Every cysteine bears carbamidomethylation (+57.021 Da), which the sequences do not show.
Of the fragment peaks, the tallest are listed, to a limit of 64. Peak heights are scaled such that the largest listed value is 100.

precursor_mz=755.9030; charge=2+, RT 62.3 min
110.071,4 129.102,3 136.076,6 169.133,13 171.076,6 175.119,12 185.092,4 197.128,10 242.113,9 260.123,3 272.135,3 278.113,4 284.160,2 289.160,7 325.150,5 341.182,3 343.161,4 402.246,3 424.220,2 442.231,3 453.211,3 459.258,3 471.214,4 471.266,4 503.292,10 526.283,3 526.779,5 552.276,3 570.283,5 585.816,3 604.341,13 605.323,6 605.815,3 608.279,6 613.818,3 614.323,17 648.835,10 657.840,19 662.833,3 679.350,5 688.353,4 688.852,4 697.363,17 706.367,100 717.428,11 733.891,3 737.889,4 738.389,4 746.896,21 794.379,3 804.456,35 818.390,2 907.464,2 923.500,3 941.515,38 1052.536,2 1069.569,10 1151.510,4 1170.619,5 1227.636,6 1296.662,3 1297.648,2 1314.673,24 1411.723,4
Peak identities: 110.071 is imm. H | 169.133 is a2 | 175.119 is y1 | 185.092 is internal PS | 197.128 is b2 | 242.113 is internal PSG | 272.135 is y2-NH3 | 284.160 is b3 | 289.160 is y2 | 341.182 is b4 | 402.246 is y3 | 503.292 is y4 | 585.816 is y10++ | 604.341 is y5 | 605.323 is y11-H2O++ | 605.815 is y11-NH3++ | 614.323 is y11++ | 648.835 is y12-H2O++ | 657.840 is y12++ | 697.363 is y13-H2O++ | 706.367 is y13++ | 746.896 is parent-H2O++ | 907.464 is b9 | 1170.619 is y10 | 1227.636 is y11 | 1296.662 is y12-H2O | 1297.648 is y12-NH3 | 1314.673 is y12 | 1411.723 is y13
Likeliest peptide: VPSGSRHSVTTLNR (90%)
Modified residues: none | Formula: C62H107N23O21 | Error: -6.4 ppm | Matched intensity: 62% | Cleavages seen: 9 of 13 | Observed mass: 1509.791 Da | Residues whose order the peaks leave open: S5-V9

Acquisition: Digestion of the proteins employed trypsin. Measured on Q Exactive HF-X (HCD).